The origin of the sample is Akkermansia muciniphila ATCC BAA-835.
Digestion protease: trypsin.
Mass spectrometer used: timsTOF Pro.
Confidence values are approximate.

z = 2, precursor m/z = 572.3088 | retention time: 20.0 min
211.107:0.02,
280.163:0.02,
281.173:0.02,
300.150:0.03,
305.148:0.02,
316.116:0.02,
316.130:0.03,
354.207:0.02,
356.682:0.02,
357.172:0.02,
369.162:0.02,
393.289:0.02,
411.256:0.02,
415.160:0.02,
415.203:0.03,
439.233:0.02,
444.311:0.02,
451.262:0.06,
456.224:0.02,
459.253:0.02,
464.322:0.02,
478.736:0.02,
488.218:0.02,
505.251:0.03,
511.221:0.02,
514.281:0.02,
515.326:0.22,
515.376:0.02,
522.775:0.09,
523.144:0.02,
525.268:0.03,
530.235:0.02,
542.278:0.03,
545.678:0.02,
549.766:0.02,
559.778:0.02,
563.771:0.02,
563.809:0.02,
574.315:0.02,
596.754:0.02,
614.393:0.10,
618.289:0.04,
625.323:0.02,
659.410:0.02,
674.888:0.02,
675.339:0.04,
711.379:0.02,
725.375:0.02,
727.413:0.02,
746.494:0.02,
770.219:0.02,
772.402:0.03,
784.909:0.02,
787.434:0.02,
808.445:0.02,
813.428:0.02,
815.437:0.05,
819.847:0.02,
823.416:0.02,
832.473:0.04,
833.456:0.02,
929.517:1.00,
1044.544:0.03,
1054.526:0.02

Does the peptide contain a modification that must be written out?
Modified: yes (dioxidation on W4).

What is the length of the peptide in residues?
9 residues long.

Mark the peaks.
515.326 [y4], 614.393 [y5], 832.473 [y6], 929.517 [y7], 1044.544 [y8], 522.775 [y8++], 530.235 [b4], 815.437 [y6-NH3], 563.809 [parent-NH3++], 316.130 [PW[Dioxidation] internal]

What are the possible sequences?
VDPW[Dioxidation]VNLLR [probable, 90%]

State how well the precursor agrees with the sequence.
Against the calculated m/z of 572.3115, the error is -4.7 ppm.